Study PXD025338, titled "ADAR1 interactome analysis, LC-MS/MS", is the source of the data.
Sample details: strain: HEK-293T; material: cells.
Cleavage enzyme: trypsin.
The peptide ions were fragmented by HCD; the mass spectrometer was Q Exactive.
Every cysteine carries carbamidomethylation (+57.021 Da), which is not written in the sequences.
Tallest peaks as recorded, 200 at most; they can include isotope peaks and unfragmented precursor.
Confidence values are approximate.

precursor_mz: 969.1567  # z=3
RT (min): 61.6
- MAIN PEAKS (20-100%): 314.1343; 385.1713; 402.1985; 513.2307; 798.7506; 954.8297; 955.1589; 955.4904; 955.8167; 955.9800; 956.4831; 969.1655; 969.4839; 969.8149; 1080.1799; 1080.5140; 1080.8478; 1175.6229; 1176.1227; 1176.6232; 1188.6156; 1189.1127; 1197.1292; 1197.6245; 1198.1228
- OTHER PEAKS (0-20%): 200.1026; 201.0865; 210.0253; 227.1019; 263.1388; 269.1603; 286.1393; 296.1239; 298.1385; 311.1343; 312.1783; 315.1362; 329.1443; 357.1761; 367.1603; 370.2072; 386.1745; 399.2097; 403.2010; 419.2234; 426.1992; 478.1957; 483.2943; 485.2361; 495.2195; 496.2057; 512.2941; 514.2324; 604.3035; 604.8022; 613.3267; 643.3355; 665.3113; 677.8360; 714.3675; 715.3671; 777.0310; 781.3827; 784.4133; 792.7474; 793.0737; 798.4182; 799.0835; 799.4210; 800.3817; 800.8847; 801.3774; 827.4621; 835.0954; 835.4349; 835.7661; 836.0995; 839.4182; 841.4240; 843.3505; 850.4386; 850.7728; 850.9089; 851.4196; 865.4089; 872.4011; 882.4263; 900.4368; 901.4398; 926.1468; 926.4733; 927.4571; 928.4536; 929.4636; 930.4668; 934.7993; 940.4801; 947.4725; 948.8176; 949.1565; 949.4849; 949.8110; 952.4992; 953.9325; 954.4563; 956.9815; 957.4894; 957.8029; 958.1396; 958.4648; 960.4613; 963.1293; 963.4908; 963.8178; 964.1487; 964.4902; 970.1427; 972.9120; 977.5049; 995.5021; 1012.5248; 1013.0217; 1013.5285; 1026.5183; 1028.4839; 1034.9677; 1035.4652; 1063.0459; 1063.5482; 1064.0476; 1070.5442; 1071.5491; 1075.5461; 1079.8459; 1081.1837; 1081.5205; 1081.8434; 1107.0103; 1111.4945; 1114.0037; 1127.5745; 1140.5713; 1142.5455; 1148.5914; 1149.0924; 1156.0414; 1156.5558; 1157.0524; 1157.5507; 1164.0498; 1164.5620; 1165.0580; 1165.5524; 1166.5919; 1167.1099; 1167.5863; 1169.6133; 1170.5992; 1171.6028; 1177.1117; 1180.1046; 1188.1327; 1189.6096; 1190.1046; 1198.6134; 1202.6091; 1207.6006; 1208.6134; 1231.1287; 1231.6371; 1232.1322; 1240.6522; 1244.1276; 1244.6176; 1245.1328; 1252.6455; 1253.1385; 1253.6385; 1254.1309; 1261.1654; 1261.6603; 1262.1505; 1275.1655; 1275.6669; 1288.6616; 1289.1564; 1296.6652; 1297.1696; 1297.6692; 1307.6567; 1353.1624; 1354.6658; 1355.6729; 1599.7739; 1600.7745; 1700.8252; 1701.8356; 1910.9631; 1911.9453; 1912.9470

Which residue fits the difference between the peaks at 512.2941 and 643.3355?
The residue matching the gap of 131.0414 is methionine (M), residue mass 131.0405.

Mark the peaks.
200.1026 -> int AQ, 201.0865 -> int EA, 227.1019 -> int PE, 269.1603 -> int PK[+43.0058], 286.1393 -> a3, 296.1239 -> b3-H2O, 298.1385 -> int PEA, 311.1343 -> int EAQ-H2O, 312.1783 -> y2, 314.1343 -> b3, 315.1362 -> b3 isotope, 329.1443 -> int EAQ, 357.1761 -> a4, 367.1603 -> b4-H2O, 370.2072 -> int PK[+43.0058]T, 385.1713 -> b4, 386.1745 -> b4 isotope, 399.2097 -> y3, 403.2010 -> int AMLS, 426.1992 -> int PEAQ, 483.2943 -> int PK[+43.0058]TL, 485.2361 -> a5, 495.2195 -> b5-H2O, 496.2057 -> b5-NH3, 512.2941 -> y4, 513.2307 -> b5, 514.2324 -> b5 isotope, 604.3035 -> y10++, 604.8022 -> y10++ isotope, 643.3355 -> y5, 677.8360 -> y11++, 714.3675 -> y6, 715.3671 -> y6 isotope, 781.3827 -> b7, 800.3817 -> y14++, 800.8847 -> y14++ isotope, 827.4621 -> y7, 841.4240 -> b16-NH3++, 850.9089 -> y15++, 865.4089 -> b8-NH3, 882.4263 -> b8, 947.4725 -> y17-NH3++, 955.9800 -> y17++, 956.4831 -> y17++ isotope, 956.9815 -> y17++ 2nd isotope, 957.4894 -> y17++ 3rd isotope, 963.4908 -> parent-NH3+++, 963.8178 -> parent-NH3+++ isotope, 964.1487 -> parent-NH3+++ 2nd isotope, 964.4902 -> parent-NH3+++ 3rd isotope, 977.5049 -> b9-H2O, 995.5021 -> b9, 1012.5248 -> y18++, 1013.0217 -> y18++ isotope, 1013.5285 -> y18++ 2nd isotope, 1063.0459 -> y19++, 1063.5482 -> y19++ isotope, 1064.0476 -> y19++ 2nd isotope, 1070.5442 -> y9, 1071.5491 -> y9 isotope, 1075.5461 -> b10-NH3, 1148.5914 -> y20++, 1149.0924 -> y20++ isotope, 1188.1327 -> y21-H2O++, 1188.6156 -> b11-NH3, 1189.6096 -> b11-NH3 isotope, 1197.1292 -> y21++, 1197.6245 -> y21++ isotope, 1198.1228 -> y21++ 2nd isotope, 1207.6006 -> y10, 1208.6134 -> y10 isotope, 1252.6455 -> y22-NH3++, 1253.1385 -> y22-NH3++ isotope, 1253.6385 -> y22-NH3++ 2nd isotope, 1254.1309 -> y22-NH3++ 3rd isotope, 1261.1654 -> y22++, 1261.6603 -> y22++ isotope, 1288.6616 -> b24-H2O++, 1289.1564 -> b24-H2O++ isotope, 1296.6652 -> y23++, 1297.1696 -> y23++ isotope, 1297.6692 -> y23++ 2nd isotope, 1354.6658 -> y11, 1355.6729 -> y11 isotope, 1599.7739 -> y14, 1600.7745 -> y14 isotope, 1700.8252 -> y15, 1701.8356 -> y15 isotope, 1910.9631 -> y17

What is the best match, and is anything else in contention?
SPEAQPK[+43.0058]TLPLTGSTFHDQIAMLSHR
Match confidence: 90%

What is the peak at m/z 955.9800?
Ion y17++ is the peak at m/z 955.9800: the last 17 residues (PLTGSTFHDQIAMLSHR), charge 2+.

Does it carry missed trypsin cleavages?
Missed sites: 0.